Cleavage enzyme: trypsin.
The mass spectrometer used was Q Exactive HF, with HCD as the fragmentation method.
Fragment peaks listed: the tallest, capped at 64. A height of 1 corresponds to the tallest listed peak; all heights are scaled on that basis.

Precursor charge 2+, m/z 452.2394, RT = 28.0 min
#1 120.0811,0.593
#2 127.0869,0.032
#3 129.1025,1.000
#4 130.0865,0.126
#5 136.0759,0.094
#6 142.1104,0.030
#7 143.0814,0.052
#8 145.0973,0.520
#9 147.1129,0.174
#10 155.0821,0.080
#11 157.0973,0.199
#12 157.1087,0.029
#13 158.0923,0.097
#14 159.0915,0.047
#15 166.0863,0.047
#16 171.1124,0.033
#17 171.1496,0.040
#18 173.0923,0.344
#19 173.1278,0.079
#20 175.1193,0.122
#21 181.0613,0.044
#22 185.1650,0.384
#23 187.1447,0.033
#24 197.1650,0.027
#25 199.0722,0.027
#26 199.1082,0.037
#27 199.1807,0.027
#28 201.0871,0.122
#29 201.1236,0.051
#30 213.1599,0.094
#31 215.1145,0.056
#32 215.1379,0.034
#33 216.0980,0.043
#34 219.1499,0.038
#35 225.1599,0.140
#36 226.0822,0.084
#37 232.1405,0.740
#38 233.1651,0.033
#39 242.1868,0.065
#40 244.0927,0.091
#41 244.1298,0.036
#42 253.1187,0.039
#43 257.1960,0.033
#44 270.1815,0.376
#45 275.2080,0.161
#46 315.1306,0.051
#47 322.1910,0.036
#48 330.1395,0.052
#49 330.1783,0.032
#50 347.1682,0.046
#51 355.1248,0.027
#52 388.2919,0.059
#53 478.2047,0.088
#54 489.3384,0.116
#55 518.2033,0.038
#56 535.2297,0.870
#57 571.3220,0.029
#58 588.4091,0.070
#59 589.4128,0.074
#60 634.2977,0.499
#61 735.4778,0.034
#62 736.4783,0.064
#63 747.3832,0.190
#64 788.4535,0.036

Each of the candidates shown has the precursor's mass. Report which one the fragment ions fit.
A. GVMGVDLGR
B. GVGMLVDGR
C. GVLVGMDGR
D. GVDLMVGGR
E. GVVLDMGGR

Option C, GVLVGMDGR. Matches among the b and y ions: 4 for A, 5 for B, 9 for C, 4 for D and 5 for E.

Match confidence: very strong, 99%
Peak labels: 129.1025: a2, 157.0973: b2, 157.1087: y1-H2O, 158.0923: y1-NH3, 175.1193: y1, 185.1650: internal-VL-CO, 213.1599: internal-VL, 215.1145: y2-NH3, 232.1405: y2, 242.1868: a3, 270.1815: b3, 330.1395: y3-NH3, 347.1682: y3, 478.2047: y4, 518.2033: y5-NH3, 535.2297: y5, 634.2977: y6, 747.3832: y7